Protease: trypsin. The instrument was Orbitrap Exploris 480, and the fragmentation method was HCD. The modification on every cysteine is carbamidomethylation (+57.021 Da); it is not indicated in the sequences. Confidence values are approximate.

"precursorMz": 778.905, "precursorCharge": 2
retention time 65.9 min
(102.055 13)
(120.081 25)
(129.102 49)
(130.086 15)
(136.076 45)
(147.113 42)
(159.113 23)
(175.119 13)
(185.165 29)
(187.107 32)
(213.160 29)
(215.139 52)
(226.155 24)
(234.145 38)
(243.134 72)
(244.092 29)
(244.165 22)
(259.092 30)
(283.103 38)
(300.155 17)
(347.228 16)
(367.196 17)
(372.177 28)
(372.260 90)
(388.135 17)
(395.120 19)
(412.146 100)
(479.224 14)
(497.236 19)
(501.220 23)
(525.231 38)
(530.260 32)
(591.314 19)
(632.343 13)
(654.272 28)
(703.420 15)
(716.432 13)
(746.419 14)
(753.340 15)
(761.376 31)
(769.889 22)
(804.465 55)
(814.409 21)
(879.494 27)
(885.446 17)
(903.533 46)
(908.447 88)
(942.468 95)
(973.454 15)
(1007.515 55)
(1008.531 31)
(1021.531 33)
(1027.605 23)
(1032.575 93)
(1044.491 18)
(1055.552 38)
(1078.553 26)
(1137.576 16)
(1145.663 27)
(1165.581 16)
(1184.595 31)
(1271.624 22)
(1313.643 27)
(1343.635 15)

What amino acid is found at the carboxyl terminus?
Lysine, i.e. K.

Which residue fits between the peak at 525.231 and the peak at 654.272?
Observed difference: 129.041. Matching residue: glutamate (E). Residue mass: 129.043.

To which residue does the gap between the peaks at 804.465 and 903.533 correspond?
A gap of 99.068 fits valine (V), residue mass 99.068.

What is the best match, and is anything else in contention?
(pyro)-QGNEIEVTMTVPKK
Posterior probability: 0.95

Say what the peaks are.
102.055 → E immonium
129.102 → y1-H2O
130.086 → y1-NH3
147.113 → y1
283.103 → b3
372.260 → y3
395.120 → b4-NH3
412.146 → b4
497.236 → a5
525.231 → b5
654.272 → b6
703.420 → y6
753.340 → b7
804.465 → y7
903.533 → y8
1032.575 → y9
1145.663 → y10
Likely also present: IEEELGANAVYGYK (2+, m/z 778.38): b2 243.134, y3 367.196, b3 372.177, b4 501.220, y4 530.260, y7 814.409, y8 885.446, y9 942.468, y10 1055.552, y11 1184.595, y12 1313.643